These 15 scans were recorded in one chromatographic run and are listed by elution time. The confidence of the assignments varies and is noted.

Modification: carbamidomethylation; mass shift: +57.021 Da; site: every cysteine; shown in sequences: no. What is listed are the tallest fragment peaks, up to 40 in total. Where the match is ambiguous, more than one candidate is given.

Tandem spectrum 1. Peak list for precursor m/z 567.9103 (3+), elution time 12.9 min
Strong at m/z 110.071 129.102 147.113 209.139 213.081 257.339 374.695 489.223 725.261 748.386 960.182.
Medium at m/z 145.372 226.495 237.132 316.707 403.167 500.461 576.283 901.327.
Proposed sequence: HVEDEDNDSKEQEK
Confidence: 0.90
Protein match: Ceramide kinase (Cerk, Q8K4Q7)
Fragment matches:
147.113	y1
748.386	y6
374.695	y6++
489.223	y8++
237.132	b2
725.261	b6
129.102	y1-H2O
209.139	a2
110.071	H immonium

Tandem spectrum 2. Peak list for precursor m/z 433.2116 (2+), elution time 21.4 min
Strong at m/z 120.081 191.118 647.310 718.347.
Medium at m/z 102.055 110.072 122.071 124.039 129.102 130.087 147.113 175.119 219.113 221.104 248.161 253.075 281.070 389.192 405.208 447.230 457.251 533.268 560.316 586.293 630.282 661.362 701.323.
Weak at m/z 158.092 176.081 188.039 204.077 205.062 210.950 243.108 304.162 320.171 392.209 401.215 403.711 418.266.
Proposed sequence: GM[Oxidation]TLNSAR
Confidence: 0.90
Protein match: Solute carrier family 25 member 45 (Slc25a45, Q8CFJ7)
Fragment matches:
175.119	y1
447.230	y4
560.316	y5
661.362	y6
205.062	b2
158.092	y1-NH3
401.215	prec-CH4SO++

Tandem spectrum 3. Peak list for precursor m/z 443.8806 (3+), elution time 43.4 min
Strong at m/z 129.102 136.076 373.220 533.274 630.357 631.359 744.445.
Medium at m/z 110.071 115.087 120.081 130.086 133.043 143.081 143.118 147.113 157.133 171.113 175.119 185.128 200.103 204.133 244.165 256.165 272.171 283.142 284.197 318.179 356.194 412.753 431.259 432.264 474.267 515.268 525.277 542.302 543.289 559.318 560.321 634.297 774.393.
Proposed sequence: KSMSVYCTPTR
Confidence: 0.99
Protein match: Sarcoplasmic/endoplasmic reticulum calcium ATPase 3 (Atp2a3, Q64518)
Fragment matches:
175.119	y1
373.220	y3
474.267	y4
634.297	y5
533.274	b5
356.194	y3-NH3
515.268	b5-H2O
133.043	C(cam) immonium
136.076	Y immonium
Apparently also in the isolation window: AAIAQLNGK/2 at m/z 443.26, with b2 143.081, y1 147.113, y2 204.133, b3 256.165, y3 318.179, y4 431.259, y5 559.318, y6 630.357

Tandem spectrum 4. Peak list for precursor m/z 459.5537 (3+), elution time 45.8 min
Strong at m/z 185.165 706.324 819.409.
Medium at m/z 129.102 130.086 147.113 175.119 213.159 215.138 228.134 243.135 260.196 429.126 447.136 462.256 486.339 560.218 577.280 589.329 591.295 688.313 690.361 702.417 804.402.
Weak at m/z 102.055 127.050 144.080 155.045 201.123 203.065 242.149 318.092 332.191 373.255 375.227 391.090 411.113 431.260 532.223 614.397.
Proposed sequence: GNDCDLLEGQKK
Confidence: 0.90
Protein match: Protein odr-4 homolog (Odr4, Q4PJX1)
Fragment matches:
147.113	y1
589.329	y5
702.417	y6
447.136	b4
129.102	y1-H2O
130.086	y1-NH3
155.045	b2-NH3
429.126	b4-H2O
102.055	E immonium
Apparently also in the isolation window: VLEDSDLK/2 at m/z 459.74, with b2 213.159, y2 260.196, y3 375.227, y4 462.256, y5 577.280, y6 706.324, y7 819.409

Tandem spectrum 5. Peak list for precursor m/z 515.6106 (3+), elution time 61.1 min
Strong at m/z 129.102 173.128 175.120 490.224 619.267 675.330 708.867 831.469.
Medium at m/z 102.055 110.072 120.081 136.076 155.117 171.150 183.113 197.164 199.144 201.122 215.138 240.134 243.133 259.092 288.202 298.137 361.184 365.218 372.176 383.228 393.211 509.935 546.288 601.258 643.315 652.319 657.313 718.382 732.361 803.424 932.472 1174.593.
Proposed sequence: KLEELEKEEELR
Confidence: 0.99
Protein match: GTP-binding protein 4 (Gtpbp4, Q99ME9)
Fragment matches:
175.120	y1
288.202	y2
546.288	y4
675.330	y5
803.424	y6
932.472	y7
1174.593	y9
652.319	y10++
708.867	y11++
657.313	y5-H2O
393.211	y6-H2O++
643.315	y10-H2O++
509.935	prec-NH3+++
372.176	internal LEE
102.055	E immonium

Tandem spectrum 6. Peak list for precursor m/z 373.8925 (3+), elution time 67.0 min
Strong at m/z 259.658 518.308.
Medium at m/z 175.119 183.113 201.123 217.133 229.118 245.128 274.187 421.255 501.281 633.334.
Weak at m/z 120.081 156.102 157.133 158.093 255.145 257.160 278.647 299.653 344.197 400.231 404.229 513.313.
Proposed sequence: GVHSLILGAPR
Confidence: 0.90
Fragment matches:
175.119	y1
400.231	y4
513.313	y5
257.160	y5++
158.093	y1-NH3
255.145	y2-NH3

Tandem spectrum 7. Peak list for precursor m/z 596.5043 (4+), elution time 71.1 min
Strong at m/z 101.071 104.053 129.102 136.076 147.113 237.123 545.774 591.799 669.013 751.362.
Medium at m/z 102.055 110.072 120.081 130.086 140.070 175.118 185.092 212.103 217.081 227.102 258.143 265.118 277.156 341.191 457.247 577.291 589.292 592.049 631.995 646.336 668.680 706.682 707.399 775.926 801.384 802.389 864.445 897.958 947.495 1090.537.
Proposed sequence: TYSECEDGTYSPEISWHHGK
Confidence: 0.90
Fragment matches:
147.113	y1
341.191	y3
751.362	y6
864.445	y7
1090.537	y9
545.774	y9++
589.292	y10++
265.118	b2
129.102	y1-H2O
130.086	y1-NH3
237.123	a2
185.092	internal SP
217.081	internal SE
227.102	internal PE
102.055	E immonium
110.072	H immonium
136.076	Y immonium

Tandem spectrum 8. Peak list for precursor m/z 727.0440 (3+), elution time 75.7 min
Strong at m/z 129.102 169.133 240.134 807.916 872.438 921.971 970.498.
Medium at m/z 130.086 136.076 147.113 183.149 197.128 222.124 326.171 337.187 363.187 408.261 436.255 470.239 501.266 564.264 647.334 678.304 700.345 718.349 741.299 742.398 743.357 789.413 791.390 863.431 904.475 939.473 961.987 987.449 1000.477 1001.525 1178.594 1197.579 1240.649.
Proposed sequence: [Gln->pyro-Glu]-QKPVEMSRPAAPLLNSNSEK
Confidence: 0.99
Protein match: Platelet endothelial cell adhesion molecule (Pecam1, Q08481)
Fragment matches:
147.113	y1
363.187	y3
564.264	y5
678.304	y6
791.390	y7
904.475	y8
1001.525	y9
501.266	y9++
1240.649	y12
742.398	y14++
807.916	y15++
872.438	y16++
921.971	y17++
970.498	y18++
647.334	y18+++
240.134	b2
337.187	b3
436.255	b4
939.473	b8
470.239	b8++
1178.594	b11
129.102	y1-H2O
130.086	y1-NH3
863.431	y16-H2O++
961.987	y18-NH3++
222.124	b2-H2O
408.261	a4
169.133	internal PV-CO
197.128	internal PV
326.171	internal PVE
700.345	internal PVEMSR

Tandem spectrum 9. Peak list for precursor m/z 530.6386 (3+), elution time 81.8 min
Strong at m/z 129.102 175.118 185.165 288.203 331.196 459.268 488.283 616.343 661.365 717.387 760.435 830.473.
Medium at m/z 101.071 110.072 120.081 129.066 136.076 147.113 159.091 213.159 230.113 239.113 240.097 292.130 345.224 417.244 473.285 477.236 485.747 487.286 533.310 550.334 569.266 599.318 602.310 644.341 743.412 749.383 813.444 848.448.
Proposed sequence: KLYQQVLTQAELR
Confidence: 0.99
Protein match: Spectrin beta chain, erythrocytic (Sptb, P15508)
Fragment matches:
175.118	y1
288.203	y2
417.244	y3
488.283	y4
616.343	y5
717.387	y6
830.473	y7
533.310	b4
661.365	b5
760.435	b6
599.318	y5-NH3
813.444	y7-NH3
644.341	b5-NH3
743.412	b6-NH3
185.165	internal VL-CO
213.159	internal VL
230.113	internal TQ
292.130	internal YQ
101.071	Q immonium
136.076	Y immonium

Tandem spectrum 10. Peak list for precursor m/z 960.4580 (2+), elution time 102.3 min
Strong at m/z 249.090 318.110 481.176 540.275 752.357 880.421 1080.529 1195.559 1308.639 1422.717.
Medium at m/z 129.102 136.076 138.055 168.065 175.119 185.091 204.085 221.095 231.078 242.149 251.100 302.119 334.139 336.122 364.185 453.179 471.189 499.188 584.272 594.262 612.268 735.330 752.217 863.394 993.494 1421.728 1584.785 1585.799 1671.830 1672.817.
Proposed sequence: M[Oxidation]TSYIIDSLQPDTTYR
Confidence: 0.99
Protein match: Fibronectin type-III domain-containing protein 3A (Fndc3a, Q8BX90)
Fragment matches:
175.119	y1
540.275	y4
752.357	y6
880.421	y7
993.494	y8
1080.529	y9
1195.559	y10
1308.639	y11
1421.728	y12
1584.785	y13
1671.830	y14
249.090	b2
336.122	b3
499.188	b4
612.268	b5
735.330	y6-NH3
863.394	y7-NH3
185.091	b2-CH4SO
231.078	b2-H2O
318.110	b3-H2O
481.176	b4-H2O
594.262	b5-H2O
221.095	a2
471.189	a4
584.272	a5
242.149	internal LQ
251.100	internal SY
364.185	internal SYI
136.076	Y immonium
1585.799	y13 13C

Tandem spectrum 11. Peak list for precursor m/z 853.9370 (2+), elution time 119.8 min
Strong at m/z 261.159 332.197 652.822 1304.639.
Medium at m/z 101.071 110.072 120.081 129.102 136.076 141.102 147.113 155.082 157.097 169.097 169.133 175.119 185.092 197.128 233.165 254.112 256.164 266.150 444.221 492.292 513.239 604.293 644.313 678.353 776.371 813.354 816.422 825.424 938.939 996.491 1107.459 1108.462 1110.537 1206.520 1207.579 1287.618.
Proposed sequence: FLAAPPNGNFADAVFR
Confidence: 0.99
Protein match: DnaJ heat shock protein family (Hsp40) member C13 (Dnajc13, D4AFX7)
Fragment matches:
175.119	y1
492.292	y4
678.353	y6
825.424	y7
996.491	y9
1110.537	y10
1207.579	y11
604.293	y11++
1304.639	y12
652.822	y12++
261.159	b2
332.197	b3
1287.618	y12-NH3
644.313	y12-NH3++
233.165	a2
141.102	internal AP-CO
169.097	internal AP
256.164	internal LAA
266.150	internal APP
120.081	F immonium

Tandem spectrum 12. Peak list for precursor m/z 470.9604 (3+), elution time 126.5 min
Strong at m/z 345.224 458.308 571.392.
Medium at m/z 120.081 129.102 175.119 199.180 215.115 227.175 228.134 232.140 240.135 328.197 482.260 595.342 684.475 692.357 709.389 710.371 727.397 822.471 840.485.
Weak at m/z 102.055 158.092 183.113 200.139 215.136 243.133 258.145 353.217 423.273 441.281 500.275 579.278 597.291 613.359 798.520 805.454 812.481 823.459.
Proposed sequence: EKELLNIILLGR
Confidence: 0.99
Protein match: GTPase IMAP family member 8 (Gimap8, Q75N62)
Fragment matches:
175.119	y1
232.140	y2
345.224	y3
458.308	y4
571.392	y5
684.475	y6
798.520	y7
258.145	b2
500.275	b4
613.359	b5
727.397	b6
840.485	b7
158.092	y1-NH3
215.115	y2-NH3
328.197	y3-NH3
441.281	y4-NH3
240.135	b2-H2O
482.260	b4-H2O
595.342	b5-H2O
709.389	b6-H2O
710.371	b6-NH3
822.471	b7-H2O
823.459	b7-NH3
102.055	a1
199.180	internal LL-CO
200.139	internal LN-CO
227.175	internal LL
228.134	internal LN
243.133	internal EL

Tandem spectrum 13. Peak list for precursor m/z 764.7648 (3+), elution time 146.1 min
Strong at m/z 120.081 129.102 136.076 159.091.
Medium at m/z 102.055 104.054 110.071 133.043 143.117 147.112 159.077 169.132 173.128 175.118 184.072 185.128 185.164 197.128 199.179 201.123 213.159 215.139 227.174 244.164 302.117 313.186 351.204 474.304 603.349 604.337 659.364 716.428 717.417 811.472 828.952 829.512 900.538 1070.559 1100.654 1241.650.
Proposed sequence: VVWPGPVPSCLSLALLESVLR
Confidence: 0.90
Protein match: DENN domain-containing protein 4B (Dennd4b, Q3U1Y4)
Fragment matches:
175.118	y1
474.304	y4
603.349	y5
716.428	y6
829.512	y7
900.538	y8
1100.654	y10
717.417	b7-H2O
351.204	internal PGPV
102.055	E immonium
133.043	C(cam) immonium
159.091	W immonium

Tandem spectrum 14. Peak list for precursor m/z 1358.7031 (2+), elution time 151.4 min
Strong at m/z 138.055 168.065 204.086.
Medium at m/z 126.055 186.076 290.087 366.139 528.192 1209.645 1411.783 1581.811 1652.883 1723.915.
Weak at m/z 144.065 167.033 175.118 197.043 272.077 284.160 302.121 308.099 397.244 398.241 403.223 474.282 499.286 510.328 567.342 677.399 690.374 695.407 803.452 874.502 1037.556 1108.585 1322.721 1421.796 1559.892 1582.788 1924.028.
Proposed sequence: AIVNTYMSLAACVITAYALSSLVER
Confidence: 0.90
Protein match: Ammonium transporter Rh type A (Rhag, Q9QUT0)
Fragment matches:
175.118	y1
403.223	y3
690.374	y6
803.452	y7
874.502	y8
1037.556	y9
1108.585	y10
1209.645	y11
1322.721	y12
1421.796	y13
1581.811	y14
1652.883	y15
1723.915	y16
1924.028	y18
398.241	b4
499.286	b5

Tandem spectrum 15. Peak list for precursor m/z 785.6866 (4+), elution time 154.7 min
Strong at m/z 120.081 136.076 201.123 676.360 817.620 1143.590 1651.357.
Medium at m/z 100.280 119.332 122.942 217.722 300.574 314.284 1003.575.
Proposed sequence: GGISNILEEMVVQPLLVSVSALTLATETVR
Confidence: 0.60
Fragment matches:
676.360	y6
1003.575	y9
1143.590	b11

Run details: Derived from Mus musculus. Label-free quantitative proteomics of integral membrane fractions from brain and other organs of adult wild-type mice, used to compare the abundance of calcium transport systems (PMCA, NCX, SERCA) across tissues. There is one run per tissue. Recorded for this sample: genotype: wild type; material: spleen; extract: integral membrane fraction (carbonate-extracted); time: adult. Proteins were proteolysed with trypsin.